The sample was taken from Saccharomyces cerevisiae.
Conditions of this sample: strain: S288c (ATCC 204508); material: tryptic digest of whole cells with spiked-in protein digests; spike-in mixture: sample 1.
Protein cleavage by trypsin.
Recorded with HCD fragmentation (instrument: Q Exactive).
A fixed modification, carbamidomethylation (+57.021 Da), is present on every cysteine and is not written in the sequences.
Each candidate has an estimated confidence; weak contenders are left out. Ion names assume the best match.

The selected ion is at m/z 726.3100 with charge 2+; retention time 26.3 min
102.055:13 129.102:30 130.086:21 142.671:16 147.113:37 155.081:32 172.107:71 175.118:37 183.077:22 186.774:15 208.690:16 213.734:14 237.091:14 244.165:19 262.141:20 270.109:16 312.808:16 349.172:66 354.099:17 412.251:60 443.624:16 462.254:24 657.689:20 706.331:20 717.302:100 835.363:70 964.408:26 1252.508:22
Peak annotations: y1 +K = 147.113, y2 +D = 262.141, y3 +S = 349.172, y4 +L = 462.254, y6 +ED = 706.331, y7 +E = 835.363, y8 +E = 964.408, y11 +SSN = 1252.508, y1-H2O = 129.102, y1-NH3 = 130.086, b2-NH3 = 183.077, b3-NH3 = 270.109, a2 = 172.107, prec-H2O²⁺ = 717.302, imm(E) = 102.055
Possible sequences:
1. QASSNEEEDLSDK - confident
PTMs: none
Calculated monoisotopic mass: 1450.6060 Da
Mass error: -0.4 ppm
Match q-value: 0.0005
Protein: Cell morphogenesis protein PAG1 (TAO3, P40468)
Location: 368-380
Organism: Saccharomyces cerevisiae
Neutral mass: 1450.605 Da
Order not fixed by the main ion series: Q1-A2, S3-N5, E8-D9